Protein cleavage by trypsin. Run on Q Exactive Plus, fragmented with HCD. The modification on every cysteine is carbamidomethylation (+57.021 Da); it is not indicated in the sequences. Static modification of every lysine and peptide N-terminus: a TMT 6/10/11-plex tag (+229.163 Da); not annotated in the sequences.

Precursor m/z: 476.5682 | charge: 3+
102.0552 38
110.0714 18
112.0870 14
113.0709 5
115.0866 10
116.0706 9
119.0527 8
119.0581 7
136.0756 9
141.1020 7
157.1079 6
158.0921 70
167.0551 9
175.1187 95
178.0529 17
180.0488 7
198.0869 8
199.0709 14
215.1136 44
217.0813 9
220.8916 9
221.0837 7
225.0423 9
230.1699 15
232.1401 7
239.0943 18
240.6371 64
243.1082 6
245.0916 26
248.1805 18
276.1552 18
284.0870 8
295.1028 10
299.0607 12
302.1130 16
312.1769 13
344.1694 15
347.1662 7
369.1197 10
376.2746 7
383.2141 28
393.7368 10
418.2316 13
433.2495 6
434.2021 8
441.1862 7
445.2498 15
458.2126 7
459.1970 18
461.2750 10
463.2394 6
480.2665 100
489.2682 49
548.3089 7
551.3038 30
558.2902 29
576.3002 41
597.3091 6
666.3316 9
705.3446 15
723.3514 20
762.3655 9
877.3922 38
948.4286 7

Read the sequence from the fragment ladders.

For the precursor at m/z 476.5682 in charge state 3+, the neutral mass is 1426.683 Da.

y ions: C-terminus first, starting mass water plus a proton (19.018):
y1 175.1187: +156.1009 = R
y2 312.1769: +137.0582 = H
y3 383.2141: +71.0372 = A
y4 480.2665: +97.0524 = P
y5 551.3038: +71.0373 = A
y6 666.3316: +115.0278 = D
y7 723.3514: +57.0198 = G
Intact peptide (MH+) less the final y ion: 704.34 = a gap, left open

b series, N-terminal end first, starting from the mass of a proton (1.007):
b2 418.2316: +417.2243 = a gap consistent with G + M, or S + T, after taking off the terminal +229.16
b3 489.2682: +71.0366 = A
b4 576.3002: +87.0320 = S
b5 705.3446: +129.0444 = E
b6 762.3655: +57.0209 = G
b7 877.3922: +115.0267 = D
b8 948.4286: +71.0364 = A

So far the sequence reads [417.2243 Da]ASEGDAPAHR, with masses in place of the unread parts.

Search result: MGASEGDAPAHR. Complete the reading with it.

(tmt)-MG weighs 417.225, for the gap of 417.2243.
Whole peptide: calculated 1426.683 Da, measured 1426.683.

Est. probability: 0.99
Annotated peaks: [(175.1187, "y1"), (312.1769, "y2"), (383.2141, "y3"), (480.2665, "y4"), (240.6371, "y4++"), (551.3038, "y5"), (276.1552, "y5++"), (666.3316, "y6"), (723.3514, "y7"), (418.2316, "b2"), (489.2682, "b3"), (576.3002, "b4"), (705.3446, "b5"), (762.3655, "b6"), (877.3922, "b7"), (948.4286, "b8"), (157.1079, "y1-H2O"), (158.0921, "y1-NH3"), (463.2394, "y4-NH3"), (558.2902, "b4-H2O"), (461.2750, "a3"), (548.3089, "a4"), (199.0709, "int SE-H2O"), (217.0813, "int SE"), (102.0552, "imm. E"), (110.0714, "imm. H"), (112.0870, "imm. R-NH3"), (230.1699, "intact tag")]